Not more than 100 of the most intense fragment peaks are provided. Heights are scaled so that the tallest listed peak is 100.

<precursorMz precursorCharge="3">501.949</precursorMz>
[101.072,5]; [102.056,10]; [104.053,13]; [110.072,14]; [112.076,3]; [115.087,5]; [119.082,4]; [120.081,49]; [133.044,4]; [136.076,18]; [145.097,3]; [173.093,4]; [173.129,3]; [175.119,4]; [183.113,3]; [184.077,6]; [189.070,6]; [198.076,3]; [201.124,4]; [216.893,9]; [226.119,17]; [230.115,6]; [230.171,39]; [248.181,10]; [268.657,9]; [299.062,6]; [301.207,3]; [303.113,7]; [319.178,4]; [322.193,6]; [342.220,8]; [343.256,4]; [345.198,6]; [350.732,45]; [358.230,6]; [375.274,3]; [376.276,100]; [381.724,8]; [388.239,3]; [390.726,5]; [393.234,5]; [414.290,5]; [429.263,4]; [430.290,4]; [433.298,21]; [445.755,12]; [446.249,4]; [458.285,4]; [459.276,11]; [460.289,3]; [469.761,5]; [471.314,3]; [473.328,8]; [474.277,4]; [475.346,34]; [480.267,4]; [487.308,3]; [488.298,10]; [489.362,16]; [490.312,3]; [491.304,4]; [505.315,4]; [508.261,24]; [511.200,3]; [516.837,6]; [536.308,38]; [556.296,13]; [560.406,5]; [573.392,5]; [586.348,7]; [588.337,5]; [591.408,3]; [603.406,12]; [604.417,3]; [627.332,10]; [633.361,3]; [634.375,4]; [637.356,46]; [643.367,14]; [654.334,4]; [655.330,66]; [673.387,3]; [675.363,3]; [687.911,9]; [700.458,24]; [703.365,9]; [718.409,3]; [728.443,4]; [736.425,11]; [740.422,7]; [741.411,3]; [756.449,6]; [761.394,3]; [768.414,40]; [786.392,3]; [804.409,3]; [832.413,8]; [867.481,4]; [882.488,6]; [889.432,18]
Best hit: [+229.1629]-DYFIVTC[+57.0215]K[+229.1629] [high, 99%]
PTMs: a TMT 6/10/11-plex tag on the N-terminus, carbamidomethylation on C7 and a TMT 6/10/11-plex tag on K8; Elemental formula: C64[13C]8H112N12[15N]2O18S; Calculated mass: 1502.8209 Da; Share of listed intensity explained: 46%; Backbone bonds with an ion: 7 of 7; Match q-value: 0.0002; Protein match: Complement C1r subcomponent (C1r, B5DEH7); Protein's organism: Rattus norvegicus; Order not fixed by the main ion series: none
Explained peaks: {"120.081": "imm(F)", "133.044": "imm(C(cam))", "136.076": "imm(Y)", "173.129": "internal VT-CO", "183.113": "internal VT-H2O", "201.124": "internal VT", "230.171": "whole tag", "268.657": "y2^2", "319.178": "y3^2", "345.198": "b1", "376.276": "y1", "480.267": "a2", "508.261": "b2", "536.308": "y2", "627.332": "a3", "637.356": "y3", "655.330": "b3", "718.409": "y4-H2O", "736.425": "y4", "740.422": "a4", "768.414": "b4", "867.481": "b5"}

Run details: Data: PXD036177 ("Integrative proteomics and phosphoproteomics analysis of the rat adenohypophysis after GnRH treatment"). Organism(s): Rattus norvegicus. Sample conditions: material: adenohypophysis; multiplexed conditions: negative control and GnRH (gonadorelin) treated. Enzymatic digestion was performed using trypsin. Instrument and fragmentation method: Q Exactive HF, HCD.